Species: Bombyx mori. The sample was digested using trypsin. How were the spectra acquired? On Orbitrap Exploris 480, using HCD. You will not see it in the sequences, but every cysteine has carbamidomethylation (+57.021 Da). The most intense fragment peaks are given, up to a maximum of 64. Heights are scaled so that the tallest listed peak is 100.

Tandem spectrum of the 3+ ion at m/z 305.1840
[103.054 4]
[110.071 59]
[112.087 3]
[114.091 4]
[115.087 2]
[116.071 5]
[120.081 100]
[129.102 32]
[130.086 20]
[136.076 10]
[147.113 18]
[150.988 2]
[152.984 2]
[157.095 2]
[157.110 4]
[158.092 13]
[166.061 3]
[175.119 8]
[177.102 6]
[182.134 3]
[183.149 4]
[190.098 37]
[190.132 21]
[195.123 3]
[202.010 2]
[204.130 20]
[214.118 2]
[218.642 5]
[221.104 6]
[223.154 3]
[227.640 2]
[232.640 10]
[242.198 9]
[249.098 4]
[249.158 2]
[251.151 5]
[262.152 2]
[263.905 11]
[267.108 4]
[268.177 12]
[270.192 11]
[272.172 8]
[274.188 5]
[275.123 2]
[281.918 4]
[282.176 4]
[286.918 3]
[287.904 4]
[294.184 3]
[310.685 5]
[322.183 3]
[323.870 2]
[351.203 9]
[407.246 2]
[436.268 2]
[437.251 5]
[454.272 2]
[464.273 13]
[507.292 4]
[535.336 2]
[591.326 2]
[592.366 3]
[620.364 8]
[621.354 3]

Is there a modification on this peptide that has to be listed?
No.

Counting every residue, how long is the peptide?
It has 8 residues.

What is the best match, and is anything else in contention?
RLHGVGFK - 0.99

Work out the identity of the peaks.
immonium F: 120.081
immonium H: 110.071
y1-H2O: 129.102
b3^2: 204.130
y1-NH3: 130.086
y1: 147.113
b4: 464.273
b2: 270.192
b4^2: 232.640
a2: 242.198
y3: 351.203
b6: 620.364
b6^2: 310.685
int LH: 251.151
y5: 507.292
b5^2: 282.176
a6: 592.366
immonium R-NH3: 112.087
y2: 294.184
b3-H2O^2: 195.123
int LH-CO: 223.154
int GVG: 214.118
int GV: 157.095

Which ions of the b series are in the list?
b2, b3, b4, b5 and b6.

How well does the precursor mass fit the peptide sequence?
The theoretical value, m/z 305.1837, yields a relative error of +0.9 ppm.

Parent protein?
Large ribosomal subunit protein eL31 (RpL31, Q5UAQ7), residues 29 to 36.